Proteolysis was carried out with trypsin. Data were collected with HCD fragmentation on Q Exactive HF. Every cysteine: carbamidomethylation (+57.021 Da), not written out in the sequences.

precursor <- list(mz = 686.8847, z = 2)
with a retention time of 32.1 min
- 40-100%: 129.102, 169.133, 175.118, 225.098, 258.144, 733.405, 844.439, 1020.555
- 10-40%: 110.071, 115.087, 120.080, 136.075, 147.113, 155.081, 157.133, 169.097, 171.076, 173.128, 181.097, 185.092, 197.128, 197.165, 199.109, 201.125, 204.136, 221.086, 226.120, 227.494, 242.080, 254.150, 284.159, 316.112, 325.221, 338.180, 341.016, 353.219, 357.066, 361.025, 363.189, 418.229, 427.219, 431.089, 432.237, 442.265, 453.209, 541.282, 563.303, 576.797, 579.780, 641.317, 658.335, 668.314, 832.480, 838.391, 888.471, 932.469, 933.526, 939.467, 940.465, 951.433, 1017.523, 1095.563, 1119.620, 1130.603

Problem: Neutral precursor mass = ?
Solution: 1371.755 Da, which is the difference m/z − 1.00728 multiplied by 2.

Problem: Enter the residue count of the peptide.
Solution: The peptide has 14 residues.

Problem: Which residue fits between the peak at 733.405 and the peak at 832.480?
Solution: For a gap of 99.075, the match is valine (V), with residue mass 99.068.

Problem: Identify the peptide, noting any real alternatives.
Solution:
1. VGPVSTVGLTVSEK (99%)

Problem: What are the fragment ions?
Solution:
129.102 a_2
147.113 y_1
254.150 b_3
258.144 y_2-H2O
284.159 PVS internal
325.221 a_4
353.219 b_4
363.189 y_3
563.303 y_5
733.405 y_7
832.480 y_8
933.526 y_9
1020.555 y_10
1119.620 y_11

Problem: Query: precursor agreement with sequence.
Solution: The m/z calculates to 686.8877, so the error is -4.4 ppm.

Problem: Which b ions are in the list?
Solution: b3 and b4.

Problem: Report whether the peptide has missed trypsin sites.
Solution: No site was missed.